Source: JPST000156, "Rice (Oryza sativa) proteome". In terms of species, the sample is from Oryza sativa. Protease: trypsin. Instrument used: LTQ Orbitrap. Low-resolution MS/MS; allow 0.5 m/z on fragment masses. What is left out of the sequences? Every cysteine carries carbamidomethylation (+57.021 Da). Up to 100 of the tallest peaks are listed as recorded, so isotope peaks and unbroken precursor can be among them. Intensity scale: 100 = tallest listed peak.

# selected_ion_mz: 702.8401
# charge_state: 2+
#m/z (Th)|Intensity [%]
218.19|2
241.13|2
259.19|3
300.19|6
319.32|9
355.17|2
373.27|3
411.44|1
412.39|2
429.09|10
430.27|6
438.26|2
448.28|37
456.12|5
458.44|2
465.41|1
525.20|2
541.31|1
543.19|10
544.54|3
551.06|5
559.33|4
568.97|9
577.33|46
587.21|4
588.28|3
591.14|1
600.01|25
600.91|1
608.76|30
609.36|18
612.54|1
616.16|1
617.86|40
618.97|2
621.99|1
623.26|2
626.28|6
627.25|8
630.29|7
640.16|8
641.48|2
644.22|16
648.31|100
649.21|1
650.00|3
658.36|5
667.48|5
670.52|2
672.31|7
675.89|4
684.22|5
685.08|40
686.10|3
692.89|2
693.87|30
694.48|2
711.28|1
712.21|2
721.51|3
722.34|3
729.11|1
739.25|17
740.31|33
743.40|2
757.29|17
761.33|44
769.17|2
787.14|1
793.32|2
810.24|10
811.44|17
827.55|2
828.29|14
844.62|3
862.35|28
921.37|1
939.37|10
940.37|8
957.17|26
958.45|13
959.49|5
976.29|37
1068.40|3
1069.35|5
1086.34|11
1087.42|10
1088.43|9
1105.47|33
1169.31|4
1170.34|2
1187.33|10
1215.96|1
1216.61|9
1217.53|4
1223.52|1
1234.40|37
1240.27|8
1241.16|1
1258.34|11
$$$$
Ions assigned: 218.19 -> y2, 319.32 -> y3, 448.28 -> y4, 577.33 -> y5, 648.31 -> y6, 761.33 -> y7, 862.35 -> y8, 976.29 -> y9, 1105.47 -> y10, 1234.40 -> y11, 617.86 -> y11 2+, 667.48 -> y12 2+, 300.19 -> b3, 429.09 -> b4, 543.19 -> b5, 644.22 -> b6, 757.29 -> b7, 828.29 -> b8, 957.17 -> b9, 1086.34 -> b10, 1187.33 -> b11, 1258.34 -> b12, 559.33 -> y5-H2O, 630.29 -> y6-H2O, 743.40 -> y7-H2O, 958.45 -> y9-H2O, 1216.61 -> y11-H2O, 525.20 -> b5-H2O, 626.28 -> b6-H2O, 627.25 -> b6-NH3, 739.25 -> b7-H2O, 740.31 -> b7-NH3, 810.24 -> b8-H2O, 811.44 -> b8-NH3, 939.37 -> b9-H2O, 1068.40 -> b10-H2O, 1069.35 -> b10-NH3, 1169.31 -> b11-H2O, 693.87 -> precursor-H2O 2+, 649.21 -> y6 iso1
Top hit: AVEENTLAEETAK, high
PTMs: none; Intensity explained: 71%; Cleavages seen: 12 of 12; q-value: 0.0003; Neutral mass: 1403.666 Da